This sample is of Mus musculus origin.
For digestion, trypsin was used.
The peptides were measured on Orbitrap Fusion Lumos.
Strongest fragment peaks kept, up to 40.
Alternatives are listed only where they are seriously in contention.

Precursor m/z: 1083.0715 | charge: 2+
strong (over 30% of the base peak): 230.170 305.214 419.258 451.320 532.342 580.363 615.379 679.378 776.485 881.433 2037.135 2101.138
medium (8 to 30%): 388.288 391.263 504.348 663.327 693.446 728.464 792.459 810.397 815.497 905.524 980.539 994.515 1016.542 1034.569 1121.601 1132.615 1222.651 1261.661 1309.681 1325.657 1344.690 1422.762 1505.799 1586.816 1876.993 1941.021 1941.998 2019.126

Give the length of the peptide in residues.
The peptide has 13 residues.

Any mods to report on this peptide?
Yes, the peptide carries a TMTpro tag on the N-terminus, oxidation on M3, oxidation on M10 and a TMTpro tag on K13.

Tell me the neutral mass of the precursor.
The calculation (m/z − 1.00728) × 2 returns 2164.128 Da.

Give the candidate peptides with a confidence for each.
[TMTpro]-NLM[Oxidation]LSTSEEM[Oxidation]IEK[TMTpro] (99%)

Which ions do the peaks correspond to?
305.214 whole tag, 391.263 a1, 419.258 b1, 451.320 y1, 504.348 a2, 532.342 b2, 580.363 y2, 615.379 b3-CH4SO, 679.378 b3, 693.446 y3, 728.464 b4-CH4SO, 776.485 y4-CH4SO, 792.459 b4, 815.497 b5-CH4SO, 905.524 y5-CH4SO, 980.539 b6, 1034.569 y6-CH4SO, 1121.601 y7-CH4SO, 1132.615 b8-CH4SO, 1222.651 y8-CH4SO, 1261.661 b9-CH4SO, 1309.681 y9-CH4SO, 1325.657 b9, 1422.762 y10-CH4SO

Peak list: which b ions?
b1, b2, b3, b4, b6 and b9.

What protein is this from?
APOBEC1 complementation factor (A1cf, Q5YD48), residues 237 to 249.

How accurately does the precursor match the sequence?
The calculated value is m/z 1083.0699, and the resulting error is +1.5 ppm.